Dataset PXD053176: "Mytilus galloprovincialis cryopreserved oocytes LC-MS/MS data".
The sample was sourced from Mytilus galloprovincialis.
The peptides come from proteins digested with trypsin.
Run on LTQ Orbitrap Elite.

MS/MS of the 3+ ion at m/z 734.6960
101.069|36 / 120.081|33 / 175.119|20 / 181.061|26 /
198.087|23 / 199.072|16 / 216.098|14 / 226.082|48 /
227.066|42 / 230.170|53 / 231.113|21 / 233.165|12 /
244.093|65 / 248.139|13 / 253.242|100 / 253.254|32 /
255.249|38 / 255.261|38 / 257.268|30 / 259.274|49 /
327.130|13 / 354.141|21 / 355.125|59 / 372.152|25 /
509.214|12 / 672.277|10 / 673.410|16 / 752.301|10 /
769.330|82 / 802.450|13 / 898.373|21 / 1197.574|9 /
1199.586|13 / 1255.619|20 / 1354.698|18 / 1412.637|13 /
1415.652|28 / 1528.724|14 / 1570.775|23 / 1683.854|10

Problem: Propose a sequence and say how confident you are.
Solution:
- QDQFITDVK(tmt)EPYSC(cam)SR | 0.99

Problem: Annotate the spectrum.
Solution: a1 (101.07); F immonium (120.08); y1 (175.12); a2 (216.10); b2-H2O (226.08); b2-NH3 (227.07); cleaved tag (230.17); b2 (244.09); b3-H2O (354.14); b3-NH3 (355.13); b3 (372.15); y4 (509.21); y5 (672.28); internal TDVK(tmt) (673.41); y6-NH3 (752.30); y6 (769.33); y7 (898.37); y9 (1354.70); y11 (1570.78); y12 (1683.85)

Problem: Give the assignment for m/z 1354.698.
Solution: The identity of the m/z 1354.698 peak is y9: the last 9 residues (VKEPYSCSR), charge 1+.